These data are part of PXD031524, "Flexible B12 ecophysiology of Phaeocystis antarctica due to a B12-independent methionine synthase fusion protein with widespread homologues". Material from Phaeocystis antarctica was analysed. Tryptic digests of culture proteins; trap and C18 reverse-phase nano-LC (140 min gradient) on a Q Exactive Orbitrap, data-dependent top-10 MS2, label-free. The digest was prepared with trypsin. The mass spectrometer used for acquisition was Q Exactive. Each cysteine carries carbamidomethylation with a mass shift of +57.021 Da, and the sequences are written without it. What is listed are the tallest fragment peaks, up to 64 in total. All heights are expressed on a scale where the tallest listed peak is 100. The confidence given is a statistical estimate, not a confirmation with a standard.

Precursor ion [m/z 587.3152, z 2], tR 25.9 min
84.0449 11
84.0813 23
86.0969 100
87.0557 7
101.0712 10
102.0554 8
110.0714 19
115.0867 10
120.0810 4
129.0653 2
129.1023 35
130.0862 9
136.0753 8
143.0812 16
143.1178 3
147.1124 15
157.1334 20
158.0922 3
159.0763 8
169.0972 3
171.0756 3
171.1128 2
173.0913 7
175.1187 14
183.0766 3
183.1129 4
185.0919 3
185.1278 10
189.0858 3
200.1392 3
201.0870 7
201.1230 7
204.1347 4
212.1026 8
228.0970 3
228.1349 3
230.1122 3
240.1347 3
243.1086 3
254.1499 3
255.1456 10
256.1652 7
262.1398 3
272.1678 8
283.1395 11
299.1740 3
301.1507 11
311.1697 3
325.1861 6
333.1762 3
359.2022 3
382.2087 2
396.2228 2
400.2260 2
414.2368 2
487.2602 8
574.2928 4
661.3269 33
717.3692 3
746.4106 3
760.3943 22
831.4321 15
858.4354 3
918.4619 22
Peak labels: 175.1187 [y1+ +R], 272.1678 [y2+ +P], 359.2022 [y3+ +S], 487.2602 [y5+ +GA], 574.2928 [y6+ +S], 661.3269 [y7+ +S], 760.3943 [y8+ +V], 831.4321 [y9+ +A], 918.4619 [y10+ +S], 143.0812 [b2+ +AA], 256.1652 [b3+ +I], 414.2368 [b5+ +SA], 158.0922 [y1-NH3+], 255.1456 [y2-NH3+], 325.1861 [b4-H2O+], 396.2228 [b5-H2O+], 115.0867 [a2+], 101.0712 [int(GA-CO)], 129.0653 [int(GA)], 143.1178 [int(AV-CO)], 157.1334 [int(AI-CO)], 159.0763 [int(SA)], 171.1128 [int(AV)], 183.1129 [int(IS-H2O)], 185.0919 [int(SP)], 185.1278 [int(AI)], 201.1230 [int(IS)], 86.0969 [immonium L/I]
Peptide: AAISAVSSGASPR
Certainty: 99%
Theoretical neutral mass: 1172.6149 Da
Precursor mass error: +0.8 ppm
Intensity explained: 60%
Cleavages seen: 10 of 12
Source protein: histidine kinase (PANT1444_LOCUS18853, A0A7S0I051)
Position in protein: 87-99
Neutral mass: 1172.616 Da
Order taken from the database: G9-A10